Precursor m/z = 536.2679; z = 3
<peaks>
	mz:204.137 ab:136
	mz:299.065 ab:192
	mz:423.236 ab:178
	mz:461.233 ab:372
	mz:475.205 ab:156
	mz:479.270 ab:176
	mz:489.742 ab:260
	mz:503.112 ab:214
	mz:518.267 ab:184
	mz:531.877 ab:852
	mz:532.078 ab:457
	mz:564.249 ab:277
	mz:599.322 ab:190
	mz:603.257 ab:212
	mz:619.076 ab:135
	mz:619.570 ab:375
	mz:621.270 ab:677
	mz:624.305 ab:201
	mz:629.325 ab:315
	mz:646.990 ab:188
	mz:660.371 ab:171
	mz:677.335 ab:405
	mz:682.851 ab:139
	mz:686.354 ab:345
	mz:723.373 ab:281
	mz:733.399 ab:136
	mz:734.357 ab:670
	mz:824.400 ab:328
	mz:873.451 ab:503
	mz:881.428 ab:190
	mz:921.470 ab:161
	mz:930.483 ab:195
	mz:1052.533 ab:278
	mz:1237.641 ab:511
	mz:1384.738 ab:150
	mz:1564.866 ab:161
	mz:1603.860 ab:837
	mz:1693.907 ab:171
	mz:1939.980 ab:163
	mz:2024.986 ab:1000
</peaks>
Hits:
- GKLENSPFIEQC(cam)K(cam) 25%
- GKLENSPFIE(cam)QC(cam)K 5%
- another sequence or form 70%
Annotated peaks (top candidate):
ion	m/z
y1	204.14
y3-17	475.21
y7^2+	489.74
internal FIEQ	518.27
y4-18	603.26
y4	621.27
b6	629.33
y5	734.36
b8	873.45
y6	881.43

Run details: The sample was sourced from Diplonema papillatum. The sample: strain: ATCC 50162; material: cells; medium: ocean salt medium with 1% horse serum and 0.04% yeast extract; time: late exponential phase. Enzymatic digestion was performed using trypsin. Measurements were performed with LTQ Orbitrap Elite as the instrument. Multiply charged fragments may be listed at their singly charged m/z, since the data were charge-deconvoluted.